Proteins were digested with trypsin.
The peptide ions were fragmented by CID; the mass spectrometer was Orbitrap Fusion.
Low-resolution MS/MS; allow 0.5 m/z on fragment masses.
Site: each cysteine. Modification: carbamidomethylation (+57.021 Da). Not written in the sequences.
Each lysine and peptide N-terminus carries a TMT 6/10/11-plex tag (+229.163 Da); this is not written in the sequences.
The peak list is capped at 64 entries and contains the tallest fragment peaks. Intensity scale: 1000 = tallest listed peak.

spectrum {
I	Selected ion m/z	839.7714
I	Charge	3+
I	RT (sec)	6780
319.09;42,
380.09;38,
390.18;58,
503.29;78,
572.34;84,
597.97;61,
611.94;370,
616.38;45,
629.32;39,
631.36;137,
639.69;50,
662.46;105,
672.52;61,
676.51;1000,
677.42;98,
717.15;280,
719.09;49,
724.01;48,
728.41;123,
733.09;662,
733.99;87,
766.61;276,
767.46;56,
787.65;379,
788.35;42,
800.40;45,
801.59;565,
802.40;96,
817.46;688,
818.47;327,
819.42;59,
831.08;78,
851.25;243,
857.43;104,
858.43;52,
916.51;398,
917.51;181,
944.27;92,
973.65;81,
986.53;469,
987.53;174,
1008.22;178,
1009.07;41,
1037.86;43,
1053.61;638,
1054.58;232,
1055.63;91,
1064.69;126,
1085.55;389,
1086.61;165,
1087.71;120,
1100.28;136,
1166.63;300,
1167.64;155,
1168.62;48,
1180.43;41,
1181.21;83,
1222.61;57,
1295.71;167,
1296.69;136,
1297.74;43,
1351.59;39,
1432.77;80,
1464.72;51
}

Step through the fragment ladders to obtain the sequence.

The neutral mass is 2516.292 Da for the 3+ precursor at m/z 839.7714.

Series: y; read from: C-terminus; start: water plus a proton (19.018):
y 319.09: +300.07 = maybe H + Y, or N + W; order not shown
y 390.18: +71.09 = A
y 503.29: +113.11 = L/I
y 631.36: +128.07 = Q
y 817.46: +186.10 = W
y 916.51: +99.05 = V
y 1053.61: +137.10 = H
y 1166.63: +113.02 = L/I
y 1295.71: +129.08 = E
y 1432.77: +137.06 = H
Subtract the last y ion from the whole peptide (MH+): 1084.53 = unidentified residues

b ladder, read from the N-terminal end, beginning with a proton (1.007):
b 572.34: +571.33 = maybe R + W, after taking off the terminal +229.16; order not shown
b 629.32: +56.98 = G
b 728.41: +99.09 = V
b 857.43: +129.02 = E
b 986.53: +129.10 = E
b 1085.55: +99.02 = V
b 1222.61: +137.06 = H
b 1351.59: +128.98 = E
b 1464.72: +113.13 = L/I

These singly charged ions give only part of the sequence: [571.33]GVEEVHELHVWQLA[300.07]. Leu and Ile weigh the same, so both are written L.

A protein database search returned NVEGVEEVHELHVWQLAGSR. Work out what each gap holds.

571.33: (tmt)-NVE, 571.317 by calculation
300.07: GSR, 300.155 by calculation
Calculated mass 2516.297 Da; observed 2516.292 Da.

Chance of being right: 99%
Peak labels:
y3	319.09
y4	390.18
y5	503.29
b3	572.34
b9(2+)	611.94
b4	629.32
y6	631.36
b10(2+)	676.51
y12(2+)	717.15
b11-H2O(2+)	724.01
b5	728.41
b11(2+)	733.09
y13(2+)	766.61
y7-NH3	800.40
b12(2+)	801.59
y7	817.46
y7 iso1	818.47
y14(2+)	831.08
b13(2+)	851.25
b6	857.43
b6 iso1	858.43
y8	916.51
y8 iso1	917.51
b14(2+)	944.27
y17(2+)	973.65
b7	986.53
b7 iso1	987.53
b15(2+)	1008.22
y9	1053.61
y9 iso1	1054.58
b16(2+)	1064.69
b8	1085.55
b8 iso1	1086.61
b17(2+)	1100.28
y10	1166.63
y10 iso1	1167.64
b9	1222.61
y11	1295.71
y11 iso1	1296.69
b10	1351.59
y12	1432.77
b11	1464.72